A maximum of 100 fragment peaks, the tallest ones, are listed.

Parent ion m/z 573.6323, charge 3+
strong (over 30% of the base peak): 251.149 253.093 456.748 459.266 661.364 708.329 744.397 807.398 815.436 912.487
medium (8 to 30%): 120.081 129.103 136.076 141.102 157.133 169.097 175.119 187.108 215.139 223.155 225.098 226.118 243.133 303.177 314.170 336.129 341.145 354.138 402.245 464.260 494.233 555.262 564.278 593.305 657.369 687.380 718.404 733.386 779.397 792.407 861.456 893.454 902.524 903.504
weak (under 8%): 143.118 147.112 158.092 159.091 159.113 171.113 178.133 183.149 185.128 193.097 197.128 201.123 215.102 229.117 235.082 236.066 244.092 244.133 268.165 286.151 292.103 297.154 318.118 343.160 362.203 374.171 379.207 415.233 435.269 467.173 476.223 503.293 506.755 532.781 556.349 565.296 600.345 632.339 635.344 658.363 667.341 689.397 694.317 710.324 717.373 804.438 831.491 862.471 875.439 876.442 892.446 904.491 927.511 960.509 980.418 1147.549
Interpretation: HIGADVDVPAGDIGVGAR
Match confidence: confident
Formula: C73H119N23O25
Theoretical neutral mass: 1717.8747 Da
Share of listed intensity explained: 57%
Cleavages seen: 13 of 17
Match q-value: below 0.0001
Residues whose order the peaks leave open: H1-I2, G3-A4, D12-I13, G16-A17
Peaks accounted for:
- y1, 175.119
- y3, 303.177
- y4, 402.245
- y5, 459.266
- y7, 687.380
- y8, 744.397
- y9, 815.436
- y10, 912.487
- y10^2, 456.748
- b2, 251.149
- b4, 379.207
- b5, 494.233
- b6, 593.305
- b6^2, 297.154
- b7, 708.329
- b8, 807.398
- y1-NH3, 158.092
- y3-NH3, 286.151
- b5-H2O, 476.223
- a2, 223.155
- a8, 779.397
- int(PA-CO), 141.102
- int(IG-CO), 143.118
- int(PA), 169.097
- int(IG), 171.113
- int(DV-CO), 187.108
- int(VP), 197.128
- int(DI-CO), 201.123
- int(DV), 215.102
- int(PAG), 226.118
- int(DI), 229.117
- int(GAD), 244.092
- int(VPA), 268.165
- int(VDV), 314.170
- int(PAGD), 341.145
- int(GADV), 343.160

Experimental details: Digested with trypsin. The instrument used was Q Exactive.